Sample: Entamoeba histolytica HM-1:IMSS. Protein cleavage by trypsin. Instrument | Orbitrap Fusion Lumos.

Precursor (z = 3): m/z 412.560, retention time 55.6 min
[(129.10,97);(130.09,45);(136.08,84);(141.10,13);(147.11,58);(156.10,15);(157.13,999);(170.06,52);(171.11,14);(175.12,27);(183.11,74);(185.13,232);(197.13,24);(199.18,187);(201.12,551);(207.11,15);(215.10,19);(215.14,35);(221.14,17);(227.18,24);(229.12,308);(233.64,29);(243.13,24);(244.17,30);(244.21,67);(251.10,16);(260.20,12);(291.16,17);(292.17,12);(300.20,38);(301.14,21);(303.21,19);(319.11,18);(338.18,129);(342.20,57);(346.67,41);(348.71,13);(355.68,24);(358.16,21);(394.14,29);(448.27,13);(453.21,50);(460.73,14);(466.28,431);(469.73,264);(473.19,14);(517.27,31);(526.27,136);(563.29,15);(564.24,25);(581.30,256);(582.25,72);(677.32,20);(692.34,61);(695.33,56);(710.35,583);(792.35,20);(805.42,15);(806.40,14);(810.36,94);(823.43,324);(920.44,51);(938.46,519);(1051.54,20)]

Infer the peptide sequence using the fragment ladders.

With m/z 412.560 and charge 3+, the precursor has a neutral mass of 1234.658 Da.

We read the y series from the C-terminus, starting from water plus a proton (19.018):
y1 147.11: +128.09 = K
y2 303.21: +156.10 = R
y3 466.28: +163.07 = Y
y4 581.30: +115.02 = D
y5 710.35: +129.05 = E
y6 823.43: +113.08 = L/I
y7 938.46: +115.03 = D
y8 1051.54: +113.08 = L/I
The whole peptide (MH+) lies 184.13 above the last y ion, matching tentatively A + L/I, order unknown

These singly charged ions give only part of the sequence: (184.13 Da)LDLEDYRK. Mass does not tell L from I, so L stands for either.

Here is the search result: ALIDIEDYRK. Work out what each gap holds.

184.13: AL, 184.121 by calculation
The peptide's calculated mass is 1234.656 Da.

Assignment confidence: almost certain, 99%
Interpreted peaks: y1-H2O (129.10), y1-NH3 (130.09), imm Y (136.08), y1 (147.11), a2 (157.13), b2 (185.13), LI-CO internal (199.18), ID-CO internal (201.12), IE-CO internal (215.14), LI internal (227.18), ID internal (229.12), y3^2+ (233.64), IE internal (243.13), y4^2+ (291.16), y2 (303.21), LID internal (342.20), y5-H2O^2+ (346.67), y5^2+ (355.68), DIE internal (358.16), y3-H2O (448.27), y7-H2O^2+ (460.73), y3 (466.28), y7^2+ (469.73), DIED internal (473.19), y8-H2O^2+ (517.27), y8^2+ (526.27), y4-H2O (563.29), EDYR internal (564.24), y4 (581.30), y5-H2O (692.34), y5 (710.35), y6-H2O (805.42), y6-NH3 (806.40), y6 (823.43), y7-H2O (920.44), y7 (938.46), y8 (1051.54)